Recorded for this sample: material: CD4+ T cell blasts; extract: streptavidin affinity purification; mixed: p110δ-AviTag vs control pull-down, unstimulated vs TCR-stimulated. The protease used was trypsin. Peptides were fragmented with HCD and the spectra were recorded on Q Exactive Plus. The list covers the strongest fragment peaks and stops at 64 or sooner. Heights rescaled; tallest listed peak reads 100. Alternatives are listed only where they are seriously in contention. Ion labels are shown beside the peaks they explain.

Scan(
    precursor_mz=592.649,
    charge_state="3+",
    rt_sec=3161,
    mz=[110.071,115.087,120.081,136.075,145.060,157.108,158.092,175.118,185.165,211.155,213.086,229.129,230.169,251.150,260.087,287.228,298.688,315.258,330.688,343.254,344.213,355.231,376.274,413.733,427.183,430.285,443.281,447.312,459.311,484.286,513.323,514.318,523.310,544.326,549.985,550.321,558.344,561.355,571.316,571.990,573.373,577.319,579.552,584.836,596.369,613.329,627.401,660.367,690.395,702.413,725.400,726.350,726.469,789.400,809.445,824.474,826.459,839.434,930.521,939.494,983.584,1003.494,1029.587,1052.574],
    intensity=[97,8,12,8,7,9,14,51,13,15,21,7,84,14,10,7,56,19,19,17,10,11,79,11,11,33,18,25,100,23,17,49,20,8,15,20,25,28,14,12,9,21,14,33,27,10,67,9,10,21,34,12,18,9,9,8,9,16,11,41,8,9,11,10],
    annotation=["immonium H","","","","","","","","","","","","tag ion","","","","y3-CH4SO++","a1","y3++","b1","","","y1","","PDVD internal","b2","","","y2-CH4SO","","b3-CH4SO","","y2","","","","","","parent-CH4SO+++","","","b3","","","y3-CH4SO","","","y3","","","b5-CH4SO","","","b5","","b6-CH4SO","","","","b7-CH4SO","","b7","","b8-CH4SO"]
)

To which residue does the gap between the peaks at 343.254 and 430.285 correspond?
With a residue mass of 87.032, serine (S) matches the gap of 87.031.

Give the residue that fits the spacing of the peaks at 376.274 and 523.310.
gap=147.036; residue=methionine (M) with oxidation; residue mass=147.035

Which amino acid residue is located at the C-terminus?
That is lysine (K).

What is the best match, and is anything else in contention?
(tmt)-ISM(ox)PDVDLHM(ox)K(tmt)
Assignment confidence: 0.99

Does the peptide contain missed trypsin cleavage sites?
No missed sites.

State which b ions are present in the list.
b1, b2, b3, b5 and b7.

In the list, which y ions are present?
y1, y2 and y3.